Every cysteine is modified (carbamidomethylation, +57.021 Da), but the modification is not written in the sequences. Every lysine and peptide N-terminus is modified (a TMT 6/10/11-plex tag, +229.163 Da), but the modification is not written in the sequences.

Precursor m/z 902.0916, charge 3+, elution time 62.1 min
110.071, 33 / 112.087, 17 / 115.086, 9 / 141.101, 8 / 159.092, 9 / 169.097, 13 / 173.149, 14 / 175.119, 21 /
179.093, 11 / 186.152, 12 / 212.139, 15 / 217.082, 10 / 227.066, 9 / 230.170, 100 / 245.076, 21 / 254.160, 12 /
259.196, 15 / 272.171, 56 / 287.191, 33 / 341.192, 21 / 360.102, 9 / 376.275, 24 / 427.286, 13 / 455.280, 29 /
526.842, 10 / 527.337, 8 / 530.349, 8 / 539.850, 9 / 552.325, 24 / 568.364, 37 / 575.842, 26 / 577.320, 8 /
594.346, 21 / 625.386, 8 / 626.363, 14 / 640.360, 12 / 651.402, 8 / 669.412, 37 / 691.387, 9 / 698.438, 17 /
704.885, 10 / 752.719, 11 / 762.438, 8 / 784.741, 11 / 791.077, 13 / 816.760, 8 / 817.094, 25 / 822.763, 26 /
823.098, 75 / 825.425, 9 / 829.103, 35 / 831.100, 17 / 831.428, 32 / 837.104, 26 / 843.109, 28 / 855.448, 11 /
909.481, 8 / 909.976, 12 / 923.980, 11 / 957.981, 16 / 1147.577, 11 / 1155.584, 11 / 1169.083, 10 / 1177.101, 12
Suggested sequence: GPALTPIRDEEWGGHS[+79.9663]PRS[+79.9663]PR (0.99)
Modified residues: phosphorylation on S16 and phosphorylation on S19 | Error: +0.3 ppm | Intensity explained: 44% | Backbone bonds with an ion: 9 of 20 | From protein: Lipolysis-stimulated lipoprotein receptor (LSR, Q86X29) | Protein positions: 449-469 | Observed mass: 2703.253 Da | Residues whose order the peaks leave open: P2-A3, P6-D9, W12-S19
Interpreted peaks:
110.071, 33 [imm H] / 112.087, 17 [imm R-NH3] / 115.086, 9 [n/a] / 141.101, 8 [n/a] / 159.092, 9 [imm W] / 169.097, 13 [n/a] / 173.149, 14 [n/a] / 175.119, 21 [y1] /
179.093, 11 [n/a] / 186.152, 12 [n/a] / 212.139, 15 [n/a] / 217.082, 10 [n/a] / 227.066, 9 [n/a] / 230.170, 100 [whole tag] / 245.076, 21 [n/a] / 254.160, 12 [y2-H2O] /
259.196, 15 [a1] / 272.171, 56 [y2] / 287.191, 33 [b1] / 341.192, 21 [y3-H3PO4] / 360.102, 9 [n/a] / 376.275, 24 [n/a] / 427.286, 13 [a3] / 455.280, 29 [b3] /
526.842, 10 [n/a] / 527.337, 8 [n/a] / 530.349, 8 [n/a] / 539.850, 9 [n/a] / 552.325, 24 [n/a] / 568.364, 37 [b4] / 575.842, 26 [b9^2] / 577.320, 8 [n/a] /
594.346, 21 [y5-H3PO4] / 625.386, 8 [n/a] / 626.363, 14 [n/a] / 640.360, 12 [b10^2] / 651.402, 8 [b5-H2O] / 669.412, 37 [b5] / 691.387, 9 [n/a] / 698.438, 17 [n/a] /
704.885, 10 [b11^2] / 752.719, 11 [n/a] / 762.438, 8 [n/a] / 784.741, 11 [n/a] / 791.077, 13 [n/a] / 816.760, 8 [n/a] / 817.094, 25 [n/a] / 822.763, 26 [n/a] /
823.098, 75 [n/a] / 825.425, 9 [n/a] / 829.103, 35 [n/a] / 831.100, 17 [n/a] / 831.428, 32 [n/a] / 837.104, 26 [n/a] / 843.109, 28 [n/a] / 855.448, 11 [n/a] /
909.481, 8 [n/a] / 909.976, 12 [n/a] / 923.980, 11 [n/a] / 957.981, 16 [b16-H3PO4^2] / 1147.577, 11 [n/a] / 1155.584, 11 [n/a] / 1169.083, 10 [n/a] / 1177.101, 12 [n/a]

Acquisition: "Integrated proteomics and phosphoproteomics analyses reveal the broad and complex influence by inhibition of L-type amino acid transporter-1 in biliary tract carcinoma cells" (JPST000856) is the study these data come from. Derived from Homo sapiens. Recorded for this sample: strain: HuCCT1; material: biliary tract cancer cells; extract: IMAC phosphopeptide enrichment. Proteins were proteolysed with trypsin. Acquisition was done on Q Exactive.